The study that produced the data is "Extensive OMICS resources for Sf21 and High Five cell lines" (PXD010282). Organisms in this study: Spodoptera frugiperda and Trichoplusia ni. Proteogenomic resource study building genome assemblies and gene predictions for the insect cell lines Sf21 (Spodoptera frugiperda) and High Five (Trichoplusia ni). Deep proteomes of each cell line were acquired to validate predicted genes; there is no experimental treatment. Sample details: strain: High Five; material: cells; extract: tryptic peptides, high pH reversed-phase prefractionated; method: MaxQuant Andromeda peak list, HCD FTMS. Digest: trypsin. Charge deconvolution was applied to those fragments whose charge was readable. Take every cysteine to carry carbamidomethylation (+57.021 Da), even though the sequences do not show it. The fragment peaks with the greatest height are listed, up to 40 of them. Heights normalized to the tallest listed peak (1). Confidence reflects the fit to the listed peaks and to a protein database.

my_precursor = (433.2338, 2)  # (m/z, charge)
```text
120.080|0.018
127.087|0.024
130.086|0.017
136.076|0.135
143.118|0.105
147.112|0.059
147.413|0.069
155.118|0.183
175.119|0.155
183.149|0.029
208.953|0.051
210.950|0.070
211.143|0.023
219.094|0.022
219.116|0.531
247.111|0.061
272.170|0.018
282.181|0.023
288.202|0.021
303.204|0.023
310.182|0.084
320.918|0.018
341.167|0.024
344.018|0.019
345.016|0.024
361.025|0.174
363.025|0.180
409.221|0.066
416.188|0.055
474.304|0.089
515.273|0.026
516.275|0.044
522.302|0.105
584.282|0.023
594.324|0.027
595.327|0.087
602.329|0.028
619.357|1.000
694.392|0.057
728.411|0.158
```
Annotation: 175.119 y1, 409.221 y3, 522.302 y4, 619.357 y5, 310.182 y5(2+), 247.111 b2, 602.329 y5-NH3, 219.116 a2, 183.149 internal-PL-CO, 211.143 internal-PL, 282.181 internal-PLA, 136.076 imm(Y)
Call: M[Oxidation]VPLAYR
Est. probability: 0.90
Next best: none close
Calculated monoisotopic mass: 864.4528 Da | Mass error: +0.3 ppm | Explained intensity: 57% | Bond coverage: 4 of 6 | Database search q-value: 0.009 | Residues whose order the peaks leave open: M1-V2, A5-Y6